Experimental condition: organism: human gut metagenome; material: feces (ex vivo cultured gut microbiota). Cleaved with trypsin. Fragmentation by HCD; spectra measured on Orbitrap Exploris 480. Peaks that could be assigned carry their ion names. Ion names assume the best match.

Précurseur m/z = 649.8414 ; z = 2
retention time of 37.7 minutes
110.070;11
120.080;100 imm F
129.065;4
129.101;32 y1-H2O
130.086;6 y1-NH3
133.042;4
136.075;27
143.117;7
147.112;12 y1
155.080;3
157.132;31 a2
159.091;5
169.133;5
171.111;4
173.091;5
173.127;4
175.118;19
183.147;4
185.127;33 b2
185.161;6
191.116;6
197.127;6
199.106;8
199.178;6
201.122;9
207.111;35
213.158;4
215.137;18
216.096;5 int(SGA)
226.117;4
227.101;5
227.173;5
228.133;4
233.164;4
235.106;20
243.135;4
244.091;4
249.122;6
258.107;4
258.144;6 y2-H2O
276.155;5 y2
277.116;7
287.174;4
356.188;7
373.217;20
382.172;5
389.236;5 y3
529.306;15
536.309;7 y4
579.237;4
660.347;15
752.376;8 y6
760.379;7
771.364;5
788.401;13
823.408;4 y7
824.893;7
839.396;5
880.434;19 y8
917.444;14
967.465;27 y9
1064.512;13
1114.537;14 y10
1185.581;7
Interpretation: IAFSGATDFIEK, probability 90%
Molecular formula: C60H91N13O19
Explained intensity: 43%
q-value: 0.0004
Precursor neutral mass: 1297.668 Da
Likely co-fragmented peptide: SFFEQMGVPTR/2 at m/z 649.81, with 175.118 [y1], 235.106 [b2], 373.217 [y3], 382.172 [b3], 529.306 [y5], 660.347 [y6], 788.401 [y7], 917.444 [y8], 1064.512 [y9]